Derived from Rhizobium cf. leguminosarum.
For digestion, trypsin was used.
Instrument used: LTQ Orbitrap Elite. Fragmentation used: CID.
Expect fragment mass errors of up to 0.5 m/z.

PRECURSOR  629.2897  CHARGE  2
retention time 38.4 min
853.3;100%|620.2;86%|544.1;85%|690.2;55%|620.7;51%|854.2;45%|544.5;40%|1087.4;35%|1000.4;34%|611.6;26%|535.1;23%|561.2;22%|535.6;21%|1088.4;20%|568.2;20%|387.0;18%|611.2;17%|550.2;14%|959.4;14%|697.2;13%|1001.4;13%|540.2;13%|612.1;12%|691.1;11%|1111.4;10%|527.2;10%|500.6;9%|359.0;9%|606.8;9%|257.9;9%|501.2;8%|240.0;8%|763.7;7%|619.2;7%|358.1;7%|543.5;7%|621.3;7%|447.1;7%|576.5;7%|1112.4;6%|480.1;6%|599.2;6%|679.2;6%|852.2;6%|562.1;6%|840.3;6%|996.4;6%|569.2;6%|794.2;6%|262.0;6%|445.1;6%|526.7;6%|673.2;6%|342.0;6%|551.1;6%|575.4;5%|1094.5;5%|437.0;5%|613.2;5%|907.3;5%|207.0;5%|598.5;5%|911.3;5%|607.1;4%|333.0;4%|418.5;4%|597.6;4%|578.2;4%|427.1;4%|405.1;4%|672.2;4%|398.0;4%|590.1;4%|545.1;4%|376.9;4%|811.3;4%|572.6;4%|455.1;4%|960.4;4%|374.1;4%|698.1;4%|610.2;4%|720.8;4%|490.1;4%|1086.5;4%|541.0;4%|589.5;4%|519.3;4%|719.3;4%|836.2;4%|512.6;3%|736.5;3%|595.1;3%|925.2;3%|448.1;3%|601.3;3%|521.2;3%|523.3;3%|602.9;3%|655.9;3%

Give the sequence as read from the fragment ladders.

Neutral mass 1256.565 Da (precursor m/z 629.2897, 2+).

The y series goes from the C-terminus, and its starting value is water plus a proton (19.018):
y2 262.0: +243.0 = possibly D + K/Q, or E + N, or G + W, or R + S
y3 333.0: +71.0 = A
y4 447.1: +114.1 = N
y5 561.2: +114.1 = N
y6 690.2: +129.0 = E
y7 853.3: +163.1 = Y
y8 1000.4: +147.1 = F
y9 1087.4: +87.0 = S
Whole peptide (MH+) minus the last y ion: 170.2 = possibly A + V, or G + L/I

b series, reading in from the N-terminus, initial value a proton (1.007):
b? 257.9: +256.9 = possibly A + W, or C(+57.02) + P, or E + K/Q, or R + T
b? 405.1: +147.2 = F
b? 568.2: +163.1 = Y
b? 697.2: +129.0 = E
b? 811.3: +114.1 = N
b? 996.4: +185.1 = possibly A + N, or G + K/Q
b? 1111.4: +115.0 = D
Gap between the last b ion and the whole peptide (MH+, less water): 128.2 = K/Q

Result: [170.2]SFYENNAD(K/Q), incomplete where a mass is shown.

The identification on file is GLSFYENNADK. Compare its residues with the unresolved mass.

GL accounts for the 170.2 gap (calc. 170.106).
Its calculated mass is 1256.567 Da, and the precursor gives 1256.565.

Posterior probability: 0.99
Peaks accounted for:
240.0 → b3-H2O
257.9 → b3
262.0 → y2
333.0 → y3
387.0 → b4-H2O
405.1 → b4
447.1 → y4
500.6 → y8^2
540.2 → a5
544.1 → y9^2
550.2 → b5-H2O
551.1 → b5-H2O 13C
561.2 → y5
562.1 → y5 13C
568.2 → b5
569.2 → b5 13C
620.2 → precursor-H2O^2
673.2 → y6-NH3
679.2 → b6-H2O
690.2 → y6
691.1 → y6 13C
697.2 → b6
698.1 → b6 13C
811.3 → b7
853.3 → y7
854.2 → y7 13C
907.3 → b8-H2O
996.4 → b9
1000.4 → y8
1001.4 → y8 13C
1087.4 → y9
1088.4 → y9 13C
1111.4 → b10
1112.4 → b10 13C